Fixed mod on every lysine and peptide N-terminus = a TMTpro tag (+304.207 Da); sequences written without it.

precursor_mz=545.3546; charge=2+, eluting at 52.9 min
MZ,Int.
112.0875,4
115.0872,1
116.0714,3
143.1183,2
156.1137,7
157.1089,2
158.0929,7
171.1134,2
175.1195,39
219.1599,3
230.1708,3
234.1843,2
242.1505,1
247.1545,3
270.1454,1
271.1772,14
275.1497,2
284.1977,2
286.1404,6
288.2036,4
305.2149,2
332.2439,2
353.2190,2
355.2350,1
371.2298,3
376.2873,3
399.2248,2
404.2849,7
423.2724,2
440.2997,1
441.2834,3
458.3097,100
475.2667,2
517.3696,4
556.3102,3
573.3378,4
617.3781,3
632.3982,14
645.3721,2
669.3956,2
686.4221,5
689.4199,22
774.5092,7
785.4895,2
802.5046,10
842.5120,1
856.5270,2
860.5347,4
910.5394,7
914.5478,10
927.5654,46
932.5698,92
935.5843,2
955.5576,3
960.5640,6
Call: VLDGILR
Certainty: 0.99
PTMs: only the fixed ones; Calculated mass: 1088.6878 Da; Precursor mass error: +6.2 ppm; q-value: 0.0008; Organism: Mus musculus; Stretches of unproven order: none
Ions assigned: 112.0875 (Imm-R-NH3); 143.1183 (GI-CO internal); 157.1089 (y1-H2O); 158.0929 (y1-NH3); 171.1134 (GI internal); 175.1195 (y1); 271.1772 (y2-NH3); 284.1977 (GIL internal); 286.1404 (LDG internal); 288.2036 (y2); 305.2149 (tag ion); 376.2873 (a1); 399.2248 (LDGI internal); 404.2849 (b1); 440.2997 (y4-H2O); 441.2834 (y4-NH3); 458.3097 (y4); 517.3696 (b2); 556.3102 (y5-NH3); 573.3378 (y5); 632.3982 (b3); 669.3956 (y6-NH3); 686.4221 (y6); 689.4199 (b4); 774.5092 (a5); 802.5046 (b5)

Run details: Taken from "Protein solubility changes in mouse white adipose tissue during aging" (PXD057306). This sample is of Mus musculus origin. The study examines how protein solubility (the insoluble proteome) changes in mouse white adipose tissue with aging. Soluble and insoluble tissue fractions were labeled with 18-plex TMT, pooled into one mix, and analyzed as a series of basic pH reverse phase fractions. Sample details: run type: fraction series; material: white adipose tissue; fraction: basic pH reverse phase fraction 40. Enzyme used for proteolysis: trypsin. The instrument in this experiment was Q Exactive HF; ions were fragmented by HCD.